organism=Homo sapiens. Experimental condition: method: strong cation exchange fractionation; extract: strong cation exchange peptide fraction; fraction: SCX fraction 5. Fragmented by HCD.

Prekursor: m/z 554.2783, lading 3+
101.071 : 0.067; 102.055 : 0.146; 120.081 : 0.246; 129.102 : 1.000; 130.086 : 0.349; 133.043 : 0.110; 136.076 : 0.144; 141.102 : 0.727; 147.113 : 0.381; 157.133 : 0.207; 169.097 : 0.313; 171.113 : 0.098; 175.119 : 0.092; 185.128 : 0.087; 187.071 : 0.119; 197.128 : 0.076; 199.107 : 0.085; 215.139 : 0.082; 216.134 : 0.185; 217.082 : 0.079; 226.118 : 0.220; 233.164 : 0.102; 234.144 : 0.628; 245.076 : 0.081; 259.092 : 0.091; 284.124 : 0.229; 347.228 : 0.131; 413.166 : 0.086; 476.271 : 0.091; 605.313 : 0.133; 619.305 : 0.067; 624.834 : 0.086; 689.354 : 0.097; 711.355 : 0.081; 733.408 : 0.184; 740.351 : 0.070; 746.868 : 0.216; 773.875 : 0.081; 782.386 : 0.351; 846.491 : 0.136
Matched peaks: 147.113 -> y1 +K, 234.144 -> y2 +S, 347.228 -> y3 +I, 476.271 -> y4 +E, 605.313 -> y5 +E, 733.408 -> y6 +K, 846.491 -> y7 +L, 624.834 -> y10^2 +C[Carbamidomethyl]NK, 689.354 -> y11^2 +E, 746.868 -> y12^2 +D, 782.386 -> y13^2 +A, 169.097 -> b2 +PA, 284.124 -> b3 +D, 413.166 -> b4 +E, 129.102 -> y1-H2O, 130.086 -> y1-NH3, 216.134 -> y2-H2O, 773.875 -> y13-NH3^2, 141.102 -> a2, 187.071 -> internal AD, 217.082 -> internal DE-CO, 245.076 -> internal DE, 259.092 -> internal EE, 102.055 -> E immonium, 133.043 -> C(cam) immonium
Sequences that fit:
1. PADEC[Carbamidomethyl]NKLKEEISK 99%
Chemical formula: C69H117N19O26S
Monoisotopic mass: 1659.8138 Da
Share of listed intensity explained: 78%
Protein: Stress-70 protein, mitochondrial (HSPA9, P38646)
Precursor neutral mass: 1659.813 Da
Order taken from the database: C5-K7